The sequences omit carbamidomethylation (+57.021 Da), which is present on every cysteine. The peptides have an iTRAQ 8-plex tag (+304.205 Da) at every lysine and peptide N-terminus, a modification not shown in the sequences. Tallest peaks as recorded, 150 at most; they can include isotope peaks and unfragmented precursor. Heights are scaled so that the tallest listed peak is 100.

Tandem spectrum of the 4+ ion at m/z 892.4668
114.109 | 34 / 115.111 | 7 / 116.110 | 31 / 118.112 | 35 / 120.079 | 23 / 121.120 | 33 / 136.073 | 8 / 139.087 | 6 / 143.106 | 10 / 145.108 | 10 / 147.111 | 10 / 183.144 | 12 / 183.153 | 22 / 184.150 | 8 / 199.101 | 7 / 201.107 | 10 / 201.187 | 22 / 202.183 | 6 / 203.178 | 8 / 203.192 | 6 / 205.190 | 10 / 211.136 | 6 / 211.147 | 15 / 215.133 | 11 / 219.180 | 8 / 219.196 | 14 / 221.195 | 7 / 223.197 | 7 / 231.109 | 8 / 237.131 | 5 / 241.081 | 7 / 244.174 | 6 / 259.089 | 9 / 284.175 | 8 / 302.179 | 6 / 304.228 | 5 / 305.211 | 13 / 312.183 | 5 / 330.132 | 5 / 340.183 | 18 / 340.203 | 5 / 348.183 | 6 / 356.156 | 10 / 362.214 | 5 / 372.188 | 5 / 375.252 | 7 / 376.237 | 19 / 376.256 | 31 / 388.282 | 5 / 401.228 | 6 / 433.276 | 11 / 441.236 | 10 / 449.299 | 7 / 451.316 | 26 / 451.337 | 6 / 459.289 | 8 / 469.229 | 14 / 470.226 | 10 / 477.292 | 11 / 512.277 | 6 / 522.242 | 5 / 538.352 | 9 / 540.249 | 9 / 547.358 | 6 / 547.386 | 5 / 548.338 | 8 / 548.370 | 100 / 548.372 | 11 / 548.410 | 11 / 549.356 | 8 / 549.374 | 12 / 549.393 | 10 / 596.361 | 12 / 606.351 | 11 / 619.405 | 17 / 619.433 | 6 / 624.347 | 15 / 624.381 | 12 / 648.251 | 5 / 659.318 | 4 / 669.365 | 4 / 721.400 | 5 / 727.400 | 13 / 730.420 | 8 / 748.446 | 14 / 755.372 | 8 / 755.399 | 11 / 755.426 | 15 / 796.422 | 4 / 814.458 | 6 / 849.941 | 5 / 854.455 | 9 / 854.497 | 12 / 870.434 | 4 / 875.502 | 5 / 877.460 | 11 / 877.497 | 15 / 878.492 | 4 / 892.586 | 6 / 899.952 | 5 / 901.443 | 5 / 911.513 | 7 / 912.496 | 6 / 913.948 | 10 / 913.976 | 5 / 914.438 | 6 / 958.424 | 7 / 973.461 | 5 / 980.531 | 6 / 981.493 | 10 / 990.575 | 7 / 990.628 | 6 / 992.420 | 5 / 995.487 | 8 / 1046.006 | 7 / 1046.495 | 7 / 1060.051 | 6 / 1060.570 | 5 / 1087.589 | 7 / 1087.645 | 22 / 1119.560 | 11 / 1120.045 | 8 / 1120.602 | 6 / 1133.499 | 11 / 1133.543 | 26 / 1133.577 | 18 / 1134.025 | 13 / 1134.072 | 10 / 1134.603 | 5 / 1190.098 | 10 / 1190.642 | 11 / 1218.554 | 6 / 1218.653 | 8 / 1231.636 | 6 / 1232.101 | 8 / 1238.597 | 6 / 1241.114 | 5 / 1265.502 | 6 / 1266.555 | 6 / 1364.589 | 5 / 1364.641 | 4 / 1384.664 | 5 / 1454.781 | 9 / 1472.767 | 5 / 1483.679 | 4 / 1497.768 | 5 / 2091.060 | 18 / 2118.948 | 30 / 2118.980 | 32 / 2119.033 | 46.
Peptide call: ATFMVGSYGPRPEEYEFLTPIEEAPK
ID confidence: confident, 99%
Theoretical neutral mass: 3565.8264 Da | Error: +3.3 ppm | Backbone bonds with an ion: 16 of 25 | From protein: Rho GDP dissociation inhibitor beta (ARHGDIB, A0ABI7ZW65) | Location: 177-202 | Observed mass: 3565.838 Da | Residues whose order the peaks leave open: F3-M4, V5-G6, S7-E14
Assigned peaks: y1 451.316, y2 548.372, y3 619.405, y4 748.446, y5 877.497, y6 990.575, y7 1087.645, b1 376.256, b2 477.292, b4 755.399, b6 911.513, b14^2+ 913.948, b15^2+ 995.487, b16 2119.033, b17^2+ 1133.543, b18^2+ 1190.098, b2-18 459.289, b3-18 606.351, b7-18 980.531, b19-17^2+ 1232.101, a2 449.299, a3 596.361, EEA internal 330.132, TPIE internal 441.236, PIEE internal 469.229, PEEYE internal 648.251, Imm-Y 136.073, intact tag 305.211, tag reporter 114.109, tag reporter 115.111, tag reporter 116.110, tag reporter 118.112, tag reporter 121.120, y5 isotope 878.492

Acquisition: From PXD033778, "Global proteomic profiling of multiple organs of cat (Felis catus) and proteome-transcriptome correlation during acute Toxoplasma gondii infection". Organism(s): Felis catus. Sample conditions: time: 7 days post-infection. Enzyme used for proteolysis: trypsin. Acquired on TripleTOF 5600.